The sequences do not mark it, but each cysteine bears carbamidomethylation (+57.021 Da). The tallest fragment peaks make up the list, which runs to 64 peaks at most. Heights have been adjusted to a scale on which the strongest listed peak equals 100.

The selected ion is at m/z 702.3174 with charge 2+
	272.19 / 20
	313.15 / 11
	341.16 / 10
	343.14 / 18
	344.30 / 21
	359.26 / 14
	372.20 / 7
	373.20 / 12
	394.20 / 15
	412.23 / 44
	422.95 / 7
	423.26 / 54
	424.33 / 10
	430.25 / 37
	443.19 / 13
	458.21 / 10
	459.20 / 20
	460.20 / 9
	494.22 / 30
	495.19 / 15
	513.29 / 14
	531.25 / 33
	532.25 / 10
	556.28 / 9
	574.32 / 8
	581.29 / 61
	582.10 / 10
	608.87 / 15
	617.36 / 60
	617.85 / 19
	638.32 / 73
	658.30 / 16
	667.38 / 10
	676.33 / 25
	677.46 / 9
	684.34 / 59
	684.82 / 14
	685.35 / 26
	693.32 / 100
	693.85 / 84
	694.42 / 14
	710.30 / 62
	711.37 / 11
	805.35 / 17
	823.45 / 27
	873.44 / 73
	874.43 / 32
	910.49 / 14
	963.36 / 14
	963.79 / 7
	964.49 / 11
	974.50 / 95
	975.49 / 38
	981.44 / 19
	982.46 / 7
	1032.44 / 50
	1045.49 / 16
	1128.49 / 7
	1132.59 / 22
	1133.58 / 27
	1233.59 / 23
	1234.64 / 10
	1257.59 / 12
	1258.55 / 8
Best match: AVTSATYESAM(+15.99)EK
Certainty: 0.99
Alternatives: none found
Theoretical neutral mass: 1402.6286 Da; Error: -6.0 ppm; Share of listed intensity explained: 63%; Bonds covered: 11 of 12; Source protein: Uncharacterized protein (AB1Y20_022036, A0AB34JER3); Taxon: Prymnesium parvum; Observed mass: 1402.620 Da; Order taken from the database: A1-V2
Matched peaks: 272.19: b3, 341.16: b4-H2O, 359.26: b4, 412.23: b5-H2O, 423.26: y3, 424.33: y3 M+1, 430.25: b5, 494.22: y4, 513.29: b6-H2O, 531.25: b6, 532.25: b6 M+1, 581.29: y5, 582.10: y5 M+1, 617.36: y11 2+, 676.33: b7-H2O, 677.46: b7-H2O M+1, 693.32: p-H2O 2+, 710.30: y6, 711.37: y6 M+1, 805.35: b8-H2O, 823.45: b8, 873.44: y7, 874.43: y7 M+1, 910.49: b9, 974.50: y8, 975.49: y8 M+1, 981.44: b10, 982.46: b10 M+1, 1045.49: y9, 1128.49: b11, 1132.59: y10, 1233.59: y11, 1234.64: y11 M+1, 1257.59: b12, 1258.55: b12 M+1

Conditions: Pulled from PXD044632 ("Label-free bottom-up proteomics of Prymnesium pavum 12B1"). Derived from Prymnesium parvum. Recorded for this sample: strain: 12B1; material: lyophilized cell pellet; extract: tryptic peptides (urea/SDS lysate). The peptides come from proteins digested with trypsin. Instrument: Orbitrap Fusion; fragmentation: CID. The fragment scans are low resolution (about ±0.5 m/z).